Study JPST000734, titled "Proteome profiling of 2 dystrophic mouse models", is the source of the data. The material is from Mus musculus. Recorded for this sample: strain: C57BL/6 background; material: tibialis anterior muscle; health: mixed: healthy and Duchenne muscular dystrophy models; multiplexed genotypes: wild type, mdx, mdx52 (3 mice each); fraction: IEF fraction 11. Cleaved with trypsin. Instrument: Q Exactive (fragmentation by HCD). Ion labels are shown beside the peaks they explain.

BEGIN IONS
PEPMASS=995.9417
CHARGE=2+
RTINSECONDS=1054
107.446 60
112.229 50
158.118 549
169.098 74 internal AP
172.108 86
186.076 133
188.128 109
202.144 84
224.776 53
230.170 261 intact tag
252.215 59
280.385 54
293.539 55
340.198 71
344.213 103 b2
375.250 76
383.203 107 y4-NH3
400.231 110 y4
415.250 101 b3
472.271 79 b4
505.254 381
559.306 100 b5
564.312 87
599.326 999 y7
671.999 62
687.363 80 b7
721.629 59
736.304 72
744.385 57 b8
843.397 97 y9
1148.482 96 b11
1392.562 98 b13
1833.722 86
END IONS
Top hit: [TMT6plex]-GGAGSAGGEC[Carbamidomethyl]DEDGAAPAGR
Conf.: 90%
Theoretical neutral mass: 1989.8649 Da
Error: +2.0 ppm
Bonds covered: 9 of 19
Observed mass: 1989.869 Da
Stretches of unproven order: G1-G2, A6-G7, E9-D11, E12-D13, G14-A16, P17-R20